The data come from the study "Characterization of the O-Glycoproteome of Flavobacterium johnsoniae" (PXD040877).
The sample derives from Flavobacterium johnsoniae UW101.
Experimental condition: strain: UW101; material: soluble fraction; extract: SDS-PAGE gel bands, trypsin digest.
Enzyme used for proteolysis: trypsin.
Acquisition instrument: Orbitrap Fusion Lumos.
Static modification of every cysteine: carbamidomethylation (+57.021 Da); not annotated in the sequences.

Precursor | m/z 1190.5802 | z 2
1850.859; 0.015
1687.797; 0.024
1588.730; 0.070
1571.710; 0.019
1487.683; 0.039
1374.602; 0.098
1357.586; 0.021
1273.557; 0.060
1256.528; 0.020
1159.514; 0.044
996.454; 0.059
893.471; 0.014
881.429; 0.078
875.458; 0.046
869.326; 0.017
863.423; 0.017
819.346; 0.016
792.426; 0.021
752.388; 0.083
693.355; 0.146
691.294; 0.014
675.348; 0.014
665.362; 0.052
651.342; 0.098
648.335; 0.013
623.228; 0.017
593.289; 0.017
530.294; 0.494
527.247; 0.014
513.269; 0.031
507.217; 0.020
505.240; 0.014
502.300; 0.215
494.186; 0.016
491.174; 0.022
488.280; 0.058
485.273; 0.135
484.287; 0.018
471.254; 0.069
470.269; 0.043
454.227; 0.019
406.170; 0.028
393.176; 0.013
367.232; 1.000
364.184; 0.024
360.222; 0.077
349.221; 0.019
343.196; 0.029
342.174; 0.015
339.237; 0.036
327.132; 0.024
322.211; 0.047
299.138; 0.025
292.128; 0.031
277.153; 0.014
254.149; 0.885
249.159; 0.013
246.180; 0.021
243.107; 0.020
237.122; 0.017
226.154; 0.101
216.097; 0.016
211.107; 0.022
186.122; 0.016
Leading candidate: (+26.02)-LNLYYVTLTNYDETYQNVK (very likely, 85%)
Theoretical neutral mass: 2379.1634 Da; Precursor mass error: -7.4 ppm; Intensity explained: 92%; Cleavages seen: 16 of 18; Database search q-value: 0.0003; Protein's organism: Flavobacterium johnsoniae; Observed mass: 2379.146 Da; Residues the ladder does not order: L1-N2, V18-K19
Peak identities: y2 = 246.180, y3 = 360.222, y4 = 488.280, y5 = 651.342, y6 = 752.388, y7 = 881.429, y8 = 996.454, y9 = 1159.514, y10 = 1273.557, y11 = 1374.602, y12 = 1487.683, y13 = 1588.730, y14 = 1687.797, y15 = 1850.859, b2 = 254.149, b3 = 367.232, b4 = 530.294, b5 = 693.355, b6 = 792.426, b7 = 893.471, y3-NH3 = 343.196, y4-H2O = 470.269, y4-NH3 = 471.254, y7-H2O = 863.423, y10-NH3 = 1256.528, y11-NH3 = 1357.586, y13-NH3 = 1571.710, b2-NH3 = 237.122, b3-H2O = 349.221, b4-NH3 = 513.269, b5-H2O = 675.348, b7-H2O = 875.458, a2 = 226.154, a3 = 339.237, a4 = 502.300, a5 = 665.362, int TN = 216.097, int QN = 243.107, int LY-CO = 249.159, int LY = 277.153, int YQ = 292.128, int YY-CO = 299.138, int YY = 327.132, int QNV = 342.174, int YVT = 364.184, int TYQ = 393.176, int YQN = 406.170, int TNYD = 494.186, int YQNV = 505.240, int TYQN = 507.217, int YYVT = 527.247